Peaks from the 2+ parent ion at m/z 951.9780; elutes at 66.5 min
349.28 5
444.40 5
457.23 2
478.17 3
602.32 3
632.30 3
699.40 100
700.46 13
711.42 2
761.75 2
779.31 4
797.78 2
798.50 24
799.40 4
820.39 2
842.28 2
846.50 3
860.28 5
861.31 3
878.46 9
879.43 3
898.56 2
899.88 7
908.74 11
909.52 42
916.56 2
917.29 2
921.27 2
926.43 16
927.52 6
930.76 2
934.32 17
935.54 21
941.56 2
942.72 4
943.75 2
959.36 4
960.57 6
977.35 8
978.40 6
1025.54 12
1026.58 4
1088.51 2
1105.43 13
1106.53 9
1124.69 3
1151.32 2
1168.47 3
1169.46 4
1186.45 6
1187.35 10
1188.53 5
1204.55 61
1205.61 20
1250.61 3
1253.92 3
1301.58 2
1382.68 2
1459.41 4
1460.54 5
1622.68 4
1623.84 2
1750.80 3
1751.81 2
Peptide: NASTFEEVVQVPSAYQK[Label:13C(6)]
Confidence in the match: confident
Cleavages seen: 9 of 16
Species: Mus musculus
Neutral mass: 1901.941 Da
Order taken from the database: N1-E7, S13-A14
Fragment annotation: 699.40 y(6); 1204.55 b(11); 909.52 y(8)-NH3; 798.50 y(7); 1205.61 b(11) isotope; 926.43 y(8); 700.46 y(6) isotope; 1105.43 b(10); 1025.54 y(9); 1187.35 b(11)-NH3; 1106.53 b(10) isotope; 878.46 b(8); 977.35 b(9); 960.57 b(9)-NH3; 1186.45 b(11)-H2O; 927.52 y(8) isotope; 978.40 b(9) isotope; 1188.53 b(11)-NH3 isotope; 860.28 b(8)-H2O; 444.40 y(3); 779.31 b(7); 1622.68 b(15); 1026.58 y(9) isotope; 799.40 y(7) isotope; 959.36 b(9)-H2O; 632.30 b(6)-H2O; 1124.69 y(10); 1750.80 b(16); 879.43 b(8) isotope; 602.32 y(5); 1623.84 b(15) isotope; 1088.51 b(10)-NH3; 1751.81 b(16) isotope; 1301.58 b(12)

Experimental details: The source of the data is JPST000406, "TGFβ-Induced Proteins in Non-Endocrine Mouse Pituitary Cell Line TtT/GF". In terms of species, the sample is from Mus musculus. Sample details: strain: TtT/GF; material: cultured cells; silac mix: vehicle (light) and TGFβ (heavy); fraction: fraction 5. The proteins were cleaved with trypsin. The instrument in this experiment was LTQ Orbitrap. MS2 resolution: low (0.5 m/z tolerance).